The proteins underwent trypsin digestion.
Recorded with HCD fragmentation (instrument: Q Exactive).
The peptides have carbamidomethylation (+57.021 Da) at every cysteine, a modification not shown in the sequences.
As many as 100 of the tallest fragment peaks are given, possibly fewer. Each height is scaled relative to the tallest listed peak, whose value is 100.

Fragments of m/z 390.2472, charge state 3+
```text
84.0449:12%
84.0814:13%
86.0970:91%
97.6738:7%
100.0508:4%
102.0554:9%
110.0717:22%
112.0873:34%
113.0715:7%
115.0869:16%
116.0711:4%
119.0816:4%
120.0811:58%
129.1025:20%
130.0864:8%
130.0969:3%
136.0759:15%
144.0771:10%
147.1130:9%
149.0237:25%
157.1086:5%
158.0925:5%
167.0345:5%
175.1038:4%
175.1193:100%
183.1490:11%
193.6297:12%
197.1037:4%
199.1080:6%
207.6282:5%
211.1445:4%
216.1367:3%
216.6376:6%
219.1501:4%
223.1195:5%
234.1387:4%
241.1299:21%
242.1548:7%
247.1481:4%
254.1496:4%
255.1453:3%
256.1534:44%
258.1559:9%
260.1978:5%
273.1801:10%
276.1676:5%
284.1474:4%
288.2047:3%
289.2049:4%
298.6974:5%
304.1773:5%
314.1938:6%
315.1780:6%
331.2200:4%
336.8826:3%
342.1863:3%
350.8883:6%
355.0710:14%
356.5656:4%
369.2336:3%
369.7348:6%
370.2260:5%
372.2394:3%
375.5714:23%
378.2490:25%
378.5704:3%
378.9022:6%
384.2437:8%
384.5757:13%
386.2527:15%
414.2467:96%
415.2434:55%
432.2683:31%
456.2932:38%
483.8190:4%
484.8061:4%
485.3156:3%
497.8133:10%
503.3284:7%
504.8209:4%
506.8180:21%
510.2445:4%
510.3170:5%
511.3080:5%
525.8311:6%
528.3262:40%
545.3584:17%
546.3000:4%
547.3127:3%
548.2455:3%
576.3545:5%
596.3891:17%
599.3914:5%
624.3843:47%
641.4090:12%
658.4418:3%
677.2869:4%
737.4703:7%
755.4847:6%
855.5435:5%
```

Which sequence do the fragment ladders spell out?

Precursor m/z 390.2472 at 3+ works out to 1167.720 Da neutral mass.

With water plus a proton (19.018) as the starting point, the y ladder from the C-terminus reads:
y1 175.1193: +156.1015 = R
y2 331.2200: +156.1007 = R
y3 432.2683: +101.0483 = T
y4 545.3584: +113.0901 = L/I
y5 658.4418: +113.0834 = L/I
y6 755.4847: +97.0429 = P
Delta mass, final y ion to intact peptide (MH+): 413.24 = an unassigned stretch

b ladder, read from the N-terminal end, beginning with a proton (1.007):
b2 258.1559: +257.1486 = a gap that fits E + K, or R + T (order open)
b3 315.1780: +57.0221 = G
b4 414.2467: +99.0687 = V
b6 624.3843: +210.1376 = a gap that fits L/I + P (order open)
b7 737.4703: +113.0860 = L/I
Taking water and the last b ion from MH+ leaves 413.25 = an unassigned stretch

Reading, N- to C-terminus: {257.1486}GVPLLTRR (unresolved stretches are given as masses). Each L may be isoleucine.

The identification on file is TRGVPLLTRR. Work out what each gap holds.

257.1486 Da is TR, whose residues add up to 257.149.
Whole peptide: calculated 1167.720 Da, measured 1167.720.

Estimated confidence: high
Fragment assignments: {"86.0970": "imm L/I", "112.0873": "imm R-NH3", "157.1086": "y1-H2O", "158.0925": "b3^2", "175.1193": "y1", "183.1490": "int. PL-CO", "207.6282": "b4^2", "211.1445": "int. PL", "216.6376": "y3^2", "241.1299": "b2-NH3", "247.1481": "b5-H2O^2", "254.1496": "int. GVP", "256.1534": "b5^2", "258.1559": "b2", "273.1801": "y4^2", "314.1938": "y2-NH3", "315.1780": "b3", "331.2200": "y2", "356.5656": "y9^3", "369.2336": "b7^2", "369.7348": "y6-NH3^2", "378.2490": "y6^2", "384.2437": "prec-H2O^3", "384.5757": "prec-NH3^3", "386.2527": "a4", "414.2467": "b4", "415.2434": "y3-NH3", "432.2683": "y3", "456.2932": "y8^2", "497.8133": "b9^2", "525.8311": "y9-NH3^2", "528.3262": "y4-NH3", "545.3584": "y4", "596.3891": "a6", "624.3843": "b6", "641.4090": "y5-NH3", "658.4418": "y5", "737.4703": "b7", "755.4847": "y6"}